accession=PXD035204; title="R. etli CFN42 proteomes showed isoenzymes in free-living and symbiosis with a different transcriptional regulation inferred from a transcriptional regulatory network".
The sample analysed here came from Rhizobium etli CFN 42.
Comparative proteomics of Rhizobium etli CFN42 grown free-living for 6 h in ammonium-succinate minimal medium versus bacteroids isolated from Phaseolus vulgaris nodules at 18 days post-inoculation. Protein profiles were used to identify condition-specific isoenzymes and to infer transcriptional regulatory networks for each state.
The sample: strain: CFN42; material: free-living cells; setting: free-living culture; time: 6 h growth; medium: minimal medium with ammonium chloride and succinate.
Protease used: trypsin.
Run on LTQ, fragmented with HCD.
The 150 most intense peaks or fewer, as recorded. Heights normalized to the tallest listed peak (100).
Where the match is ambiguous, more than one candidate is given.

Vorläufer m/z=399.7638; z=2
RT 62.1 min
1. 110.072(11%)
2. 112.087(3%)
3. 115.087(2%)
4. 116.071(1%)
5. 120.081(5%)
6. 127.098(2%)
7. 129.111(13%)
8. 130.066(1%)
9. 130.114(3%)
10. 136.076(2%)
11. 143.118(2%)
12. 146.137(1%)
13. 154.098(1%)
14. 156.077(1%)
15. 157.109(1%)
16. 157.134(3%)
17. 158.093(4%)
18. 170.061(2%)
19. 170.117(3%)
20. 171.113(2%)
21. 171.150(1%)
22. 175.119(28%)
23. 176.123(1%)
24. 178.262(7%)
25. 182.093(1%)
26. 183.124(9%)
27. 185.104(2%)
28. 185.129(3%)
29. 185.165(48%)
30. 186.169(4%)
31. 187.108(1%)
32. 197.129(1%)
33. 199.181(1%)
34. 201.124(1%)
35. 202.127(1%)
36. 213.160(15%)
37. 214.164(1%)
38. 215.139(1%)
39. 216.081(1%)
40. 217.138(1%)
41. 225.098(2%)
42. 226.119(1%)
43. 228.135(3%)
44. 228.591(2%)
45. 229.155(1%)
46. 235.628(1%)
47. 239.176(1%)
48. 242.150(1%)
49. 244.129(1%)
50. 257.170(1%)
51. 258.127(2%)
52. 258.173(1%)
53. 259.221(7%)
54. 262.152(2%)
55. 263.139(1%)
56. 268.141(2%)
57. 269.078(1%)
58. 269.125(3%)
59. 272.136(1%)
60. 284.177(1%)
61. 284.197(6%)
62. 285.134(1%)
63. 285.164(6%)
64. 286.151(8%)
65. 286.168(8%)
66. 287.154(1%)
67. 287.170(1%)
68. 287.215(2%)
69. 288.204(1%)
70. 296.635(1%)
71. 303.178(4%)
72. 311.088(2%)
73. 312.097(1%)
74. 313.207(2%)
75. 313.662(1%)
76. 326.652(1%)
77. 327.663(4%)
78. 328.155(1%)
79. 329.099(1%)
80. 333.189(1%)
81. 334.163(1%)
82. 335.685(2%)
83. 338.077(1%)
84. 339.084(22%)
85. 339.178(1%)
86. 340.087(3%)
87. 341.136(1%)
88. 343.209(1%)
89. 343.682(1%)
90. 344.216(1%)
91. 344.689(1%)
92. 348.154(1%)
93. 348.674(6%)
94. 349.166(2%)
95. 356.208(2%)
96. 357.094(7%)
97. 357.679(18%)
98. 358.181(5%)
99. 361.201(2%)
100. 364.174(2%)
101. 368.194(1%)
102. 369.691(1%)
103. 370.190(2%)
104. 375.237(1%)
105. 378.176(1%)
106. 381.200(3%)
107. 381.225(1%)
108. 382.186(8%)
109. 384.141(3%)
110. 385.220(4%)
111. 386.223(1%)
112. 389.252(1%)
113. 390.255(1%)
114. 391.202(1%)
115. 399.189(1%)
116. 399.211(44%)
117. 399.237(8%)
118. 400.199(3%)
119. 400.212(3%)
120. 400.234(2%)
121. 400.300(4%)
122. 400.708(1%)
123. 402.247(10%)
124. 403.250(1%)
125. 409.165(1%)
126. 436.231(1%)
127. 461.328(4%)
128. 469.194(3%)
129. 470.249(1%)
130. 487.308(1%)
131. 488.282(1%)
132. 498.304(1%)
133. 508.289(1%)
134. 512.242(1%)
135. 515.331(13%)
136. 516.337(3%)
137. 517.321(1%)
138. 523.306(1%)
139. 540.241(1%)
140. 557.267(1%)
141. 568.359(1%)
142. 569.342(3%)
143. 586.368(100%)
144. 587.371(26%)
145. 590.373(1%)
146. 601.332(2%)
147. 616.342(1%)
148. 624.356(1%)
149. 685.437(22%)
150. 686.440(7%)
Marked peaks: y1 +R (175.119); y2 +Q (303.178); y3 +V (402.247); y4 +L (515.331); y4²⁺ (258.173); y5 +A (586.368); y6 +V (685.437); b2 +IV (213.160); b3 +A (284.197); y1-H2O (157.109); y1-NH3 (158.093); y2-NH3 (286.151); y3-NH3 (385.220); y4-NH3 (498.304); y5-NH3 (569.342); a2 (185.165); internal VA-CO (143.118); internal AL-CO (157.134); internal VA (171.113); internal AL (185.129); internal VQ (228.135); immonium R-NH3 (112.087); y1+i (176.123); a2+i (186.169); b2+i (214.164); y2-NH3+i (287.154); y3-NH3+i (386.223); y3+i (403.250); y4+i (516.337); y5+i (587.371); y6+i (686.440)
Assignment: IVALVQR (firm)
PTMs: none; Formula: C36H67N11O9; Precursor mass error: +0.9 ppm; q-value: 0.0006; Protein: Cold shock protein (cspA3, Q2K913); Protein positions: 72-78; Species: Rhizobium etli; Measured neutral mass: 797.513 Da; Order not shown by the fragments: none